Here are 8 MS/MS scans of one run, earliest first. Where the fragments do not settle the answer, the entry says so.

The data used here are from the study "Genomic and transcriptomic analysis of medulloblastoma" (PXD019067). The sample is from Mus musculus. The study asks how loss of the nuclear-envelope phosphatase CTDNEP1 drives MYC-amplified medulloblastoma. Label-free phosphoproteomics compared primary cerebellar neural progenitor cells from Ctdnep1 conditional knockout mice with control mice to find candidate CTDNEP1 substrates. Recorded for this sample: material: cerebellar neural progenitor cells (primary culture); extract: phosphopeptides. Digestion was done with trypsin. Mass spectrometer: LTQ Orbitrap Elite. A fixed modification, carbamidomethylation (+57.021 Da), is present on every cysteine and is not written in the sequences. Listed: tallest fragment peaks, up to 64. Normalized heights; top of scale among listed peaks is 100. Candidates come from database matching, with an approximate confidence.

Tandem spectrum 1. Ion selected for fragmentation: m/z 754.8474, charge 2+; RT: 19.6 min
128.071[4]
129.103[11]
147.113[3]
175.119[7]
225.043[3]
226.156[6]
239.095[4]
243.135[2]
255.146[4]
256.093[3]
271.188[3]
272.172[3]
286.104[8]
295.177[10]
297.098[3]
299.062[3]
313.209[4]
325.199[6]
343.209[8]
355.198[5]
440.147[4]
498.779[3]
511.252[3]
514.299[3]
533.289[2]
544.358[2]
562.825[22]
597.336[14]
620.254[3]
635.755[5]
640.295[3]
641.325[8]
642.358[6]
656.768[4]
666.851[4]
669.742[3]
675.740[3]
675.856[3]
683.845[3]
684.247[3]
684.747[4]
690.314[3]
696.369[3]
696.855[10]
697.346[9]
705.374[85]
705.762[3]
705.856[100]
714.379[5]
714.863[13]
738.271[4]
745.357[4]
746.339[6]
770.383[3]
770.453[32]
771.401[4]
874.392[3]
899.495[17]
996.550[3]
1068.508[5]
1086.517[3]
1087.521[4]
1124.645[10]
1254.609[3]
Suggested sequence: RVS[Phospho]GSATPNSEAPR
Posterior probability: 0.85
Modifications: phosphorylation on S3 | Source protein: ATP-dependent RNA helicase DDX51 (Ddx51, Q6P9R1) | Order taken from the database: R1-S3, G4-T7, P8-E11
Peak annotations: 175.119: y1+, 255.146: y2-NH3+, 272.172: y2+, 325.199: b3-H3PO4+, 343.209: y3+, 620.254: b6-H2O+, 705.856: precursor-H3PO4++, 746.339: precursor-NH3++, 770.383: y7+, 1068.508: b11-H3PO4+, 1086.517: y11+, 1087.521: y11+ isotope, 1254.609: y13-H3PO4+

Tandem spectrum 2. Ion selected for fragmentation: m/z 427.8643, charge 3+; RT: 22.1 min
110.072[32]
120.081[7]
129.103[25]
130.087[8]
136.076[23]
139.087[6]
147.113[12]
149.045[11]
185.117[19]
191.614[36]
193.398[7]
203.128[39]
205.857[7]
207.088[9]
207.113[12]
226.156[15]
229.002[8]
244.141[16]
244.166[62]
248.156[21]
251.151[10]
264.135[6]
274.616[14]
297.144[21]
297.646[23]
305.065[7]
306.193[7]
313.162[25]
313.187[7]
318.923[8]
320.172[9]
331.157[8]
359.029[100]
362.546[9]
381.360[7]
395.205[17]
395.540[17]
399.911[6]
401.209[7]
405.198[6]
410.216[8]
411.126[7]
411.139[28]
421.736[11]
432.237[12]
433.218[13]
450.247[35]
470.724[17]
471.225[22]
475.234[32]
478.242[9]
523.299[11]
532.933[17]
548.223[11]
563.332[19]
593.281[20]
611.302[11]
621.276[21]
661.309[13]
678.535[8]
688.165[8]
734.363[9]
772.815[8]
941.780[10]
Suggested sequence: SRS[Phospho]PIIHS[Phospho]PK
Posterior probability: 0.98
Modifications: phosphorylation on S3 and phosphorylation on S8 | Source protein: Pre-mRNA cleavage complex 2 protein Pcf11 (Pcf11, G3X9Z4) | Order taken from the database: S1-R2, P4-I5, H7-S8
Peak annotations: 110.072: imm. H, 129.103: y1-H2O+, 130.087: y1-NH3+, 147.113: y1+, 226.156: y2-H2O+, 244.141: b2+, 244.166: y2+, 274.616: y4++, 313.162: b3-H3PO4+, 313.187: y3-H3PO4+, 331.157: y5++, 395.205: precursor-H3PO4+++, 395.540: precursor-H3PO4+++ isotope, 410.216: b4-H3PO4+, 411.139: b3+, 450.247: y4-H3PO4+, 470.724: b8-H3PO4++, 523.299: b5-H3PO4+, 548.223: y4+, 563.332: y5-H3PO4+, 593.281: a5+, 621.276: b5+, 661.309: y5+, 734.363: b6+

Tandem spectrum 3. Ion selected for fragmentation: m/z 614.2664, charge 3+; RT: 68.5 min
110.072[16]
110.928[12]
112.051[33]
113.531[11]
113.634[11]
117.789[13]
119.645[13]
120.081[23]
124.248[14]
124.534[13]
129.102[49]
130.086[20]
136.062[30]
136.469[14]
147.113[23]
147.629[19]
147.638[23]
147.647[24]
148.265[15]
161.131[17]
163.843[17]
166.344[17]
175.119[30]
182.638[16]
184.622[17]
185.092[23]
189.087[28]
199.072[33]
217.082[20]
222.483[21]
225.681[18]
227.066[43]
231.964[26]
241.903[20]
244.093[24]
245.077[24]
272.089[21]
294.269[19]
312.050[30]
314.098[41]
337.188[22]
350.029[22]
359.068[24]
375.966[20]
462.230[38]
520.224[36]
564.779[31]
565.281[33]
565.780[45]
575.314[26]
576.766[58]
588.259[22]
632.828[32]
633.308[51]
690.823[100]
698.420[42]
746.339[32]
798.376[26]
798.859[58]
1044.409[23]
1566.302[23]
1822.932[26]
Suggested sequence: EDSEDLLCRPQSS[Phospho]PK
Posterior probability: 0.65
Not ruled out: EDSEDLLCRPQS[Phospho]SPK (0.25)
Localization is not certain.
Source protein: Ligand dependent nuclear receptor corepressor (Lcor, A0A571BF12)
Peak annotations (first sequence): 129.102: y1-H2O+, 130.086: y1-NH3+, 147.113: y1+, 217.082: a2+, 227.066: b2-H2O+, 245.077: b2+, 314.098: b3-H2O+, 520.224: y8++, 576.766: y9++, 633.308: y10++, 690.823: y11++, 746.339: y12-H2O++, 798.859: y13++

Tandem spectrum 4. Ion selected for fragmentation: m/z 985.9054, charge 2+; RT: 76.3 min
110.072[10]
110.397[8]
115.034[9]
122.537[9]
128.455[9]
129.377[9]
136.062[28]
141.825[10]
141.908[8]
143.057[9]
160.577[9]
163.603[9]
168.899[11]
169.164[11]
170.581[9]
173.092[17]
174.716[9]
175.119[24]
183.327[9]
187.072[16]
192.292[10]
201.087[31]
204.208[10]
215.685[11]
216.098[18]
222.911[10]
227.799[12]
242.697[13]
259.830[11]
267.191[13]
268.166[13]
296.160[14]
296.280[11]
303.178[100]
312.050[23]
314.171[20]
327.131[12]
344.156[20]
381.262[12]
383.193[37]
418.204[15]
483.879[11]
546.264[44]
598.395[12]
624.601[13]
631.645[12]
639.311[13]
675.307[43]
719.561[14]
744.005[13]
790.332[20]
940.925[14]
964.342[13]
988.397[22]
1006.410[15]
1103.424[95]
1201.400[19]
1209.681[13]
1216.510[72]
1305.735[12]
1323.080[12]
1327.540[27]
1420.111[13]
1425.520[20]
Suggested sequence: EALSQQLDS[Phospho]EDEQDQR
Posterior probability: 0.99
Modifications: phosphorylation on S9 | Source protein: ADP-ribosylation factor-like protein 13B (Arl13b, Q640N2) | Order taken from the database: E1-A2, S4-L7, D8-E10
Peak annotations: 173.092: a2+, 175.119: y1+, 201.087: b2+, 216.098: internal-SQ, 296.160: b3-H2O+, 303.178: y2+, 314.171: b3+, 344.156: internal-SQQ, 383.193: b4-H2O+, 418.204: y3+, 546.264: y4+, 639.311: b6-H2O+, 675.307: y5+, 790.332: y6+, 988.397: y8-H3PO4+, 1103.424: y9-H3PO4+, 1201.400: y9+, 1216.510: y10-H3PO4+

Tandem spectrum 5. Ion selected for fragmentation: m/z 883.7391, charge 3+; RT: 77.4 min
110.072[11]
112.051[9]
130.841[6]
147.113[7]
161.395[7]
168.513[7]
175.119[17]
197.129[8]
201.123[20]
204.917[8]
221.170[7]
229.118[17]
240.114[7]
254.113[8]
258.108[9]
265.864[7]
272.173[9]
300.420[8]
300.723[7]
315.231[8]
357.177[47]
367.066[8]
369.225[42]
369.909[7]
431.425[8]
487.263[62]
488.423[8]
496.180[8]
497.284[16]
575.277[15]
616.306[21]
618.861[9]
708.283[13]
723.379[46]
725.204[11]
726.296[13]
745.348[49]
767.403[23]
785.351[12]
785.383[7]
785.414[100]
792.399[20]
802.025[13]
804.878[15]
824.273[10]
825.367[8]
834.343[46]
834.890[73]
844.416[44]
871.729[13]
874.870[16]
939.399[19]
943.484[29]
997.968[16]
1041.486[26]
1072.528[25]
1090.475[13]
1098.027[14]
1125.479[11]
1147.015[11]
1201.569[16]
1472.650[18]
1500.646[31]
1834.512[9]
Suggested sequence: VEQLSSGLEHDNLEAHS[Phospho]PEQPPR
Posterior probability: 0.99
Modifications: phosphorylation on S17 | Source protein: Pyridoxal-dependent decarboxylase domain-containing protein 1 (Pdxdc1, Q99K01) | Order taken from the database: V1-E2, S5-S17, P18-E19
Peak annotations: 110.072: imm. H, 175.119: y1+, 201.123: a2+, 229.118: b2+, 272.173: y2+, 357.177: b3+, 369.225: y3+, 496.180: internal-EHDN, 497.284: y4+, 723.379: y6+, 792.399: y7-H3PO4+, 804.878: y14-H3PO4++, 997.968: y18-H3PO4++, 1041.486: y19-H3PO4++, 1090.475: y19++, 1098.027: y20-H3PO4++, 1147.015: y20++

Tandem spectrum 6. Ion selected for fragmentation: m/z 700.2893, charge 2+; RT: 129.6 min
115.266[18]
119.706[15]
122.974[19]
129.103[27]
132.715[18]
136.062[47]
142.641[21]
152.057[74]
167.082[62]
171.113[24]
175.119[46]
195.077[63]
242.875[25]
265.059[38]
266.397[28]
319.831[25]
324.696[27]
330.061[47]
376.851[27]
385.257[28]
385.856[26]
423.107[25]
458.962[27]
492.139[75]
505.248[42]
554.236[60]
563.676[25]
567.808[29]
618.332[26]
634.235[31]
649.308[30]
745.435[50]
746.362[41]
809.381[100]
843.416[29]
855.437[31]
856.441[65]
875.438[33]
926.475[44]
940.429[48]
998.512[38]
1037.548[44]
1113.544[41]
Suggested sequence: EYPS[Phospho]PPPS[Phospho]PLR
Posterior probability: 0.99
Modifications: phosphorylation on S4 and phosphorylation on S8 | Source protein: Protein TANC2 (Tanc2, A2A690) | Order taken from the database: E1-Y2, P3-S4, P7-S8, P9-L10
Peak annotations: 175.119: y1+, 324.696: y6-H3PO4++, 385.257: y3+, 505.248: y9-H3PO4++, 554.236: y9++, 649.308: y5+, 745.435: y7-H3PO4+, 746.362: y6+, 843.416: y7+

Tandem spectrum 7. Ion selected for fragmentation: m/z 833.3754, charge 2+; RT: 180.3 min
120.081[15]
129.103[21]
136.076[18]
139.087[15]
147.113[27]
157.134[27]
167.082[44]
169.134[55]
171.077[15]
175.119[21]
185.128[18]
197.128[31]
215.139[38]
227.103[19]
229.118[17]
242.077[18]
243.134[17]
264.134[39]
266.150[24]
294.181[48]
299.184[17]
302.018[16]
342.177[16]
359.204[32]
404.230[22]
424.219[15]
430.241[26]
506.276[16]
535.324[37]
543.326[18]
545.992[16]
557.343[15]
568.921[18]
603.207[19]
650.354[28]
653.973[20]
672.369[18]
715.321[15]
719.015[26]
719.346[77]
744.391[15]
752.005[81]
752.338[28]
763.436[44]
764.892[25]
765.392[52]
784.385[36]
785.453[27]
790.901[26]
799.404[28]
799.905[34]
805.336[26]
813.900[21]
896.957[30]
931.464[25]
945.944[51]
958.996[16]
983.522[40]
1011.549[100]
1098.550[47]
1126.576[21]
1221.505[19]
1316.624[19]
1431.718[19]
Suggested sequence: LAS[Phospho]TDDGYIDLQFK
Posterior probability: 0.70
Not ruled out: LAST[Phospho]DDGYIDLQFK (0.30)
Localization is not certain.
Source protein: Transmembrane protein 230 (Tmem230, Q8CIB6)
Peak annotations (first sequence): 120.081: imm. F, 129.103: y1-H2O+, 136.076: imm. Y, 147.113: y1+, 157.134: a2+, 185.128: b2+, 294.181: y2+, 404.230: y3-H2O+, 535.324: y4+, 650.354: y5+, 763.436: y6+, 784.385: precursor-H3PO4++, 805.336: b8-H3PO4+, 983.522: y8+, 1098.550: y9+

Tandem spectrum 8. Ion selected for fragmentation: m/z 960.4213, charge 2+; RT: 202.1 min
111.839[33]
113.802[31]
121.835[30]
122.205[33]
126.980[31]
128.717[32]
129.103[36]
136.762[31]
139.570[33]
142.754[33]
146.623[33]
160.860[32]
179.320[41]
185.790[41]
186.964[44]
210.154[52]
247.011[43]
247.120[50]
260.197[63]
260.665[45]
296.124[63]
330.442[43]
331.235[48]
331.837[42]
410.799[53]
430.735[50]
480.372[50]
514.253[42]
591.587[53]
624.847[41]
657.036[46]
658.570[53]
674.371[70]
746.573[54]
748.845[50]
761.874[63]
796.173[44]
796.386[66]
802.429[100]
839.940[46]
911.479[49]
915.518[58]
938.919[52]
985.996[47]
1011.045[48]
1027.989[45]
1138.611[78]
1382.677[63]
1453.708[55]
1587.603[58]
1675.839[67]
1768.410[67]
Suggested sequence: ETS[Phospho]PET[Phospho]SLIQDEVALK
Posterior probability: 0.45
Not ruled out: ETS[Phospho]PETS[Phospho]LIQDEVALK (0.45)
Localization is not certain.
Source protein: Microtubule-associated protein 2 (Map2, P20357)
Peak annotations (first sequence): 129.103: y1-H2O+, 260.197: y2+, 331.235: y3+, 674.371: y6+, 761.874: y13++, 796.386: y14-H3PO4++, 802.429: y7+, 915.518: y8+